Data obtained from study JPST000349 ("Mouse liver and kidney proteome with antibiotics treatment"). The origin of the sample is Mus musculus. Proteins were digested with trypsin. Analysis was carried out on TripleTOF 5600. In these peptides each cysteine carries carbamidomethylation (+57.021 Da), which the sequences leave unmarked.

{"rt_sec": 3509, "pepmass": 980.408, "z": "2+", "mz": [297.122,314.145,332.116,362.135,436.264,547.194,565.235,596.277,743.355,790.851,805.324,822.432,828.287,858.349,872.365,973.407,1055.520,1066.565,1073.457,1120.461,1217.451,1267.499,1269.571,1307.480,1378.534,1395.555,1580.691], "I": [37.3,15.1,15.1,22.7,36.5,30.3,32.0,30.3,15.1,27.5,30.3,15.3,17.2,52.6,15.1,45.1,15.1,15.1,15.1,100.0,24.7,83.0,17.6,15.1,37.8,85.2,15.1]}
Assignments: 596.28 = y5, 743.36 = y6, 973.41 = y8, 1120.46 = y9, 1580.69 = y13, 790.85 = y13++, 872.37 = y14++, 565.24 = b5, 362.14 = b3-H2O
Leading candidate: ESYGQQFFDDFCSTTK
Conf.: 0.90
Elemental formula: C86H118N20O31S; Calculated mass: 1958.7993 Da; Explained intensity: 35%; Bonds covered: 7 of 15; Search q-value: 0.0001; Species: Mus musculus; Precursor neutral mass: 1958.801 Da